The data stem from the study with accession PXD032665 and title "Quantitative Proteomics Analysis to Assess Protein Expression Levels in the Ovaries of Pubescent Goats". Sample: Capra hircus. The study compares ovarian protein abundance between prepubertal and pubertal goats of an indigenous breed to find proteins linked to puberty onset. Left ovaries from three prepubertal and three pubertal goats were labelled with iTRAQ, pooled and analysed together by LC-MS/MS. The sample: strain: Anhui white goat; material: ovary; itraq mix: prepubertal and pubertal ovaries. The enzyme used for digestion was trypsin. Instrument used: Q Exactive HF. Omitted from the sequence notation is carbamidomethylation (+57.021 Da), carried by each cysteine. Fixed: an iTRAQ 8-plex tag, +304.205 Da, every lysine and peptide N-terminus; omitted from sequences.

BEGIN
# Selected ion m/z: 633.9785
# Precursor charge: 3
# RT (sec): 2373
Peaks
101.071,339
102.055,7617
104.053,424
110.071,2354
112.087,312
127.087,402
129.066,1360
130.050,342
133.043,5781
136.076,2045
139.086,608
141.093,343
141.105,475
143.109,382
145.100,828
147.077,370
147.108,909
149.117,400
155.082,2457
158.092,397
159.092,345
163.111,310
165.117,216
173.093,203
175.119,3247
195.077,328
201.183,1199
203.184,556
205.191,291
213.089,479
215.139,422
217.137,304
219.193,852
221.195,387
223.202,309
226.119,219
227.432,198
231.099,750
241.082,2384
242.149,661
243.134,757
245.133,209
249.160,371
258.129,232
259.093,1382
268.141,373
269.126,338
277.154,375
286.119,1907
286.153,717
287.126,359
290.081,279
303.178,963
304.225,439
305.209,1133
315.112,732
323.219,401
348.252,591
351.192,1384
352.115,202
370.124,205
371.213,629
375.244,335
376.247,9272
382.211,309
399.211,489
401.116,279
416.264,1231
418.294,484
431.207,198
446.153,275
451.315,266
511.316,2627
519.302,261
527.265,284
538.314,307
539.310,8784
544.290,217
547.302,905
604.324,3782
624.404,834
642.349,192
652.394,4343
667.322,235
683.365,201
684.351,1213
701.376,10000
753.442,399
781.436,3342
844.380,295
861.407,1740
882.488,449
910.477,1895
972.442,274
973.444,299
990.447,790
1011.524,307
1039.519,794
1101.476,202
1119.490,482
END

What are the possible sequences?
AYLEEECPGMLQR (high)

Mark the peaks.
[(175.12, "y1"), (303.18, "y2"), (416.26, "y3"), (547.30, "y4"), (604.32, "y5"), (701.38, "y6"), (351.19, "y6++"), (861.41, "y7"), (431.21, "y7++"), (990.45, "y8"), (1119.49, "y9"), (376.25, "b1"), (539.31, "b2"), (652.39, "b3"), (781.44, "b4"), (910.48, "b5"), (1039.52, "b6"), (158.09, "y1-NH3"), (286.15, "y2-NH3"), (684.35, "y6-NH3"), (844.38, "y7-NH3"), (972.44, "y8-H2O"), (1101.48, "y9-H2O"), (348.25, "a1"), (511.32, "a2"), (624.40, "a3"), (753.44, "a4"), (882.49, "a5"), (1011.52, "a6"), (127.09, "int(PG-CO)"), (155.08, "int(PG)"), (215.14, "int(LE-CO)"), (217.14, "int(ML-CO)"), (231.10, "int(EE-CO)"), (241.08, "int(EE-H2O)"), (242.15, "int(LQ)"), (243.13, "int(LE)"), (245.13, "int(ML)"), (249.16, "int(YL-CO)"), (259.09, "int(EE)"), (277.15, "int(YL)"), (290.08, "int(EC)"), (315.11, "int(CPG)"), (446.15, "int(CPGM)"), (527.27, "int(PGMLQ)"), (101.07, "immonium Q"), (102.06, "immonium E"), (104.05, "immonium M"), (112.09, "immonium R-NH3"), (133.04, "immonium C(cam)"), (136.08, "immonium Y"), (973.44, "y8-H2O isotope")]

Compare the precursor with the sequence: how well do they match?
Since the calculated m/z is 633.9797, the error works out to -1.9 ppm.

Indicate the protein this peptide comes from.
Zinc-alpha-2-glycoprotein (A0A8C2SB35), residues 199 to 211 (shared; other genes: 2).